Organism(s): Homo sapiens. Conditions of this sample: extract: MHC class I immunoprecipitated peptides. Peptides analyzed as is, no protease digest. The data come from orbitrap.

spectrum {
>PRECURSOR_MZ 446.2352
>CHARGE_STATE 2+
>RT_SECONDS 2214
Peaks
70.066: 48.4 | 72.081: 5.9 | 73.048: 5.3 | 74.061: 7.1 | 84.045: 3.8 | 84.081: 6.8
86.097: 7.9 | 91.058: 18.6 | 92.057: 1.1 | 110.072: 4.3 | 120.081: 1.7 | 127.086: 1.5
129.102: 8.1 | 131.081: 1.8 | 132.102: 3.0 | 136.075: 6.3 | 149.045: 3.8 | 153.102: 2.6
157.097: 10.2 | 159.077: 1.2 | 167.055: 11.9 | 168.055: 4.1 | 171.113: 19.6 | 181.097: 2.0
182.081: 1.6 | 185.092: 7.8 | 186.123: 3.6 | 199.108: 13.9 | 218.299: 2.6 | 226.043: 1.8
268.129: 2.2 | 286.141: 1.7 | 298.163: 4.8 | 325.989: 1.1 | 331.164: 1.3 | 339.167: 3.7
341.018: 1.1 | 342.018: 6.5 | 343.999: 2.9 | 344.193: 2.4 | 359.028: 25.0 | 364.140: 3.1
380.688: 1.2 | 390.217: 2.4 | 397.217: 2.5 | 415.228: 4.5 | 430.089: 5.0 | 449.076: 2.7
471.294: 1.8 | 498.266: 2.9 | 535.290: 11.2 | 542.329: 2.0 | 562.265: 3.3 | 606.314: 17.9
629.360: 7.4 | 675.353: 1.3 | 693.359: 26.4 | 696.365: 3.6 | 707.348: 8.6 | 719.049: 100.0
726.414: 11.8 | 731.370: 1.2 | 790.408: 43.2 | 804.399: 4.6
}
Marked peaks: 132.102 (y1 +L); 535.290 (y5); 693.359 (y7 +SA); 790.408 (y8 +P); 199.108 (b2 +TP); 286.141 (b3 +S); 380.688 (b8^2); 471.294 (y5-CH4SO); 542.329 (y6-CH4SO); 629.360 (y7-CH4SO); 675.353 (y7-H2O); 726.414 (y8-CH4SO); 181.097 (b2-H2O); 268.129 (b3-H2O); 339.167 (b4-H2O); 298.163 (b7-H2O^2); 696.365 (b8-CH4SO); 74.061 (a1); 171.113 (a2); 344.193 (internal SAGK); 70.066 (imm(P)); 84.081 (imm(K-NH3)); 86.097 (imm(L/I))
Proposed sequence: TPSAGKAM[+15.9949]L (prob. 0.95)
Modified residues: oxidation on M8 | Formula: C37H66N10O13S | Monoisotopic mass: 890.4532 Da | Precursor error: +3.0 ppm | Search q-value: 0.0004 | Source protein: Proliferation marker protein Ki-67 (MKI67, P46013) | Position in protein: 1167-1175 | Measured neutral mass: 890.456 Da | Stretches of unproven order: G5-M8